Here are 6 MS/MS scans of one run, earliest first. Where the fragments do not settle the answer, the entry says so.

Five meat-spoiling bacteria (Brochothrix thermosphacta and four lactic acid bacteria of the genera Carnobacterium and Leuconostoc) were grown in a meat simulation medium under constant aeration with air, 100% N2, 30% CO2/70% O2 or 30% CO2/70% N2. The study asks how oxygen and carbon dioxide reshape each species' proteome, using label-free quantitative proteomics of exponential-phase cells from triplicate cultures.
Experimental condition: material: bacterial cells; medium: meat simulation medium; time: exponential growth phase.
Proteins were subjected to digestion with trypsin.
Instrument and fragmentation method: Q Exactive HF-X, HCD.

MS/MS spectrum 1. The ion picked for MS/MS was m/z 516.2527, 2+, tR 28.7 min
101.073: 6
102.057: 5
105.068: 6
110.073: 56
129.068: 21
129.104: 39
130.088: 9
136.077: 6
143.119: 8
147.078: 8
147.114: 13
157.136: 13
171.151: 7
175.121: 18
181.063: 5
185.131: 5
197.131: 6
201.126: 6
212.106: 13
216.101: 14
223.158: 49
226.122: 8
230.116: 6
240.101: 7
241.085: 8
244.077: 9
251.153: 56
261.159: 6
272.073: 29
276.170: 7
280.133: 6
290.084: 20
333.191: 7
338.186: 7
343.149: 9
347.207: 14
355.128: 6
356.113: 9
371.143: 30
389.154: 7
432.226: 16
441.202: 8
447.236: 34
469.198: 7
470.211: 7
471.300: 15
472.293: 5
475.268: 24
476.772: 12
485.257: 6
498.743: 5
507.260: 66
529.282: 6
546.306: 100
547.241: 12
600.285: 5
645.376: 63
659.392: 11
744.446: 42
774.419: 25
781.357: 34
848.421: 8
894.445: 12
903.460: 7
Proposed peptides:
1. HLSFN(deam)GNNK (confidence 0.99)
Peaks accounted for:
immonium H: 110.073
y1-H2O: 129.104
y1-NH3: 130.088
y1: 147.114
a2: 223.158
b2: 251.153
y2: 261.159
b3: 338.186
y4: 432.226
b4: 485.257
b5: 600.285
y7: 781.357
y8: 894.445

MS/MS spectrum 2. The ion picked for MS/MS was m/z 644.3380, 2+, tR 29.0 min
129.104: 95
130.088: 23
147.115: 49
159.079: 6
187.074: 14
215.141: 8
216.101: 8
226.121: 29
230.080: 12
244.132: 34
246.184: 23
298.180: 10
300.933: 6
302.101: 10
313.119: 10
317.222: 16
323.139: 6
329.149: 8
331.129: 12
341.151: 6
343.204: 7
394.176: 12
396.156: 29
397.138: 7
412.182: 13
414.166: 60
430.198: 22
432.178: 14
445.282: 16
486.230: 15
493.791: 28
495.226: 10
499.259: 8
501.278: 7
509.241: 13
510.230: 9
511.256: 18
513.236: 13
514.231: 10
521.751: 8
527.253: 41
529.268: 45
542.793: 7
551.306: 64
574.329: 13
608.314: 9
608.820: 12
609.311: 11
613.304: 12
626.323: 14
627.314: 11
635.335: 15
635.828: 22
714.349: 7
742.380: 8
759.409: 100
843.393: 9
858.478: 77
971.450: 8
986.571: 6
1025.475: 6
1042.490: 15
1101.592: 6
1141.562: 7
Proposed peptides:
1. ADDKVNAEQAVK (confidence 0.99)
Peaks accounted for:
y1-H2O: 129.104
y1-NH3: 130.088
y1: 147.115
a2: 159.079
b2: 187.074
int(DK): 244.132
y2: 246.184
b3: 302.101
y3: 317.222
int(AEQ): 329.149
int(DKV): 343.204
b4: 430.198
y4: 445.282
b9^2+: 486.230
y9^2+: 493.791
b5-H2O: 511.256
b10-NH3^2+: 513.236
b10^2+: 521.751
b5: 529.268
y10-NH3^2+: 542.793
y10^2+: 551.306
y5: 574.329
y11^2+: 608.820
parent-H2O^2+: 635.335
parent-NH3^2+: 635.828
b7: 714.349
y7-NH3: 742.380
y7: 759.409
b8: 843.393
y8: 858.478
b9: 971.450
y9: 986.571
b10: 1042.490
y10: 1101.592
b11: 1141.562

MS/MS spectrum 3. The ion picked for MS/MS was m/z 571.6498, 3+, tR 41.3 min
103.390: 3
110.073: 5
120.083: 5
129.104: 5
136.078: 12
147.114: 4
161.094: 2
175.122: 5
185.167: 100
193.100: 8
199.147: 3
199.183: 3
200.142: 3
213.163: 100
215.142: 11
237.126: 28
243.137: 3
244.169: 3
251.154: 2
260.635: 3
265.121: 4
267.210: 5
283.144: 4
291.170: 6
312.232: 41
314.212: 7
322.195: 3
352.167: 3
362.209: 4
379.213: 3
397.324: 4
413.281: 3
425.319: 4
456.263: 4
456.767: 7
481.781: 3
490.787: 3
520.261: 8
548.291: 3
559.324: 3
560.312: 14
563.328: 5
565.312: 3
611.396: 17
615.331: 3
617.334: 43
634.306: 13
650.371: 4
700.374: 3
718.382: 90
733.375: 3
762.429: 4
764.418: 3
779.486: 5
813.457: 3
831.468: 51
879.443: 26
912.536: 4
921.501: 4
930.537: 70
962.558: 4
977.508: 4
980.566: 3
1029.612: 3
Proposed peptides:
1. EILQHIPAGHWANPK at M+2 (confidence 0.45)
2. other (confidence 0.55)
Peaks accounted for:
immonium H: 110.073
y1-H2O: 129.104
y1: 147.114
a2: 215.142
b2: 243.137
y2: 244.169
y5: 615.331
y9: 977.508

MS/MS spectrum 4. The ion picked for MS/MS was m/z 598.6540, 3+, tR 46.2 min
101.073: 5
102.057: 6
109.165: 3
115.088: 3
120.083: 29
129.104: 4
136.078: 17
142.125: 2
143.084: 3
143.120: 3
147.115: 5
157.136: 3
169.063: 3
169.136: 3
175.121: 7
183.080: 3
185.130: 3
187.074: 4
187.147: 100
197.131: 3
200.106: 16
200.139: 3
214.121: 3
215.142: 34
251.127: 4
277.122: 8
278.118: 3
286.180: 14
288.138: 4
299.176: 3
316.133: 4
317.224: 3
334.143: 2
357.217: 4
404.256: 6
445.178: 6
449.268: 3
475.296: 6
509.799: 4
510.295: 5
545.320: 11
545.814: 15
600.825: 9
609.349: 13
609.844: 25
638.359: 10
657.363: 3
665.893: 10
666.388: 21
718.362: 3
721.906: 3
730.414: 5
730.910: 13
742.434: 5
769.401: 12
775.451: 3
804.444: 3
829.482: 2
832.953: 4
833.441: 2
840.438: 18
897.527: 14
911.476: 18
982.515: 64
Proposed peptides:
1. EGFELQ(deam)ASRPQVIYR (confidence 0.90)
Peaks accounted for:
immonium Q: 101.073
a1: 102.057
immonium F: 120.083
immonium Y: 136.078
b2-H2O: 169.063
y1: 175.121
b2: 187.074
b3-H2O: 316.133
b3: 334.143
b4-H2O: 445.178
y8^2+: 509.799
y9^2+: 545.320
y10-H2O^2+: 600.825
y10^2+: 609.844
y11^2+: 666.388
y12-H2O^2+: 721.906
y12^2+: 730.910
y6: 775.451
y13^2+: 804.444
y14^2+: 832.953

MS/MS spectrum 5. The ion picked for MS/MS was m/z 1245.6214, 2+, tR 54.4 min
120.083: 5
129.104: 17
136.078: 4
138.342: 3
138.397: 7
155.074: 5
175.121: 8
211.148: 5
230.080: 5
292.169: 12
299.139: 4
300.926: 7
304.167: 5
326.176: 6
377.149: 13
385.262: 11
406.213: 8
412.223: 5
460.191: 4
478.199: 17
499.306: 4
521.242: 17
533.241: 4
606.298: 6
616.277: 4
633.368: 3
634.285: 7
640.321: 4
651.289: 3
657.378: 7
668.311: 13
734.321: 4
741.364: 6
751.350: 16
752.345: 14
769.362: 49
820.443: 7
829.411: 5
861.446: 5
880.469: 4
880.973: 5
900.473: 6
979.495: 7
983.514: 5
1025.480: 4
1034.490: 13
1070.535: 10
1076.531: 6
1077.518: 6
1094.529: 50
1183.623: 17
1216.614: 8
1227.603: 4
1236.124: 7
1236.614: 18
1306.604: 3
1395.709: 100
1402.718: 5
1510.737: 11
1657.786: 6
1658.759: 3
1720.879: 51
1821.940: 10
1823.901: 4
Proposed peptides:
1. YKNDFTPLDPDLSYYSANPIR at M+1 (confidence 0.99)
Peaks accounted for:
immonium F: 120.083
immonium Y: 136.078
y1: 175.121
int(PL): 211.148
int(ND): 230.080
b2: 292.169
int(PLD): 326.176
int(NDF): 377.149
y3: 385.262
b3: 406.213
int(NDFT): 478.199
y4: 499.306
b4: 521.242
a5: 640.321
b5-NH3: 651.289
y6: 657.378
b5: 668.311
a6: 741.364
b6-H2O: 751.350
b6: 769.362
y7: 820.443
b8: 979.495
y8: 983.514
y9: 1070.535
b9: 1094.529
y10: 1183.623
parent-H2O^2+: 1236.124
parent-NH3^2+: 1236.614
b11: 1306.604
y12: 1395.709
y13: 1510.737
y15: 1720.879
y16: 1821.940

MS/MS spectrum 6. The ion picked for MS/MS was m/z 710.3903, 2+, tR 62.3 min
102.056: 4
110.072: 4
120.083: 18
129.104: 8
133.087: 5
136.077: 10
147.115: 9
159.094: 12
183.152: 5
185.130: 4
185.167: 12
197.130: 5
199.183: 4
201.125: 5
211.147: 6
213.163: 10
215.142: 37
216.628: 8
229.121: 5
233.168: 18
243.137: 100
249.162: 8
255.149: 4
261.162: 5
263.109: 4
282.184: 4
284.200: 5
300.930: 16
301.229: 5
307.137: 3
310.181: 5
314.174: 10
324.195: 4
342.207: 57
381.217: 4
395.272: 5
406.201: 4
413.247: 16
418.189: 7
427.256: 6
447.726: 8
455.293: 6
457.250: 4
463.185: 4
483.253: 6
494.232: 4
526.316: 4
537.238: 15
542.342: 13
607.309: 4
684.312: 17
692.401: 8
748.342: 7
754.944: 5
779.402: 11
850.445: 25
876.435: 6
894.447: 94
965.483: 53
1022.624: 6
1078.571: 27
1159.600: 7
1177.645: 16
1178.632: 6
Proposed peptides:
1. LEVIAPLFGW(diox)DK (confidence 0.85)
2. other (confidence 0.15)
Peaks accounted for:
immonium E: 102.056
immonium F: 120.083
y1-H2O: 129.104
y1: 147.115
immonium W: 159.094
int(PL-CO): 183.152
int(IA): 185.130
int(VI-CO): 185.167
int(EV-CO): 201.125
int(PL): 211.147
int(VI): 213.163
a2: 215.142
int(EV): 229.121
int(LF-CO): 233.168
b2: 243.137
int(LF): 261.162
int(IAP): 282.184
int(VIA): 284.200
b3-H2O: 324.195
b3: 342.207
int(IAPL): 395.272
int(EVIA): 413.247
y7^2+: 447.726
b4: 455.293
y3-NH3: 463.185
y4: 537.238
y5: 684.312
int(PLFGW(diox)D): 748.342
y7-H2O: 876.435
y7: 894.447
y8: 965.483
y9: 1078.571
y10: 1177.645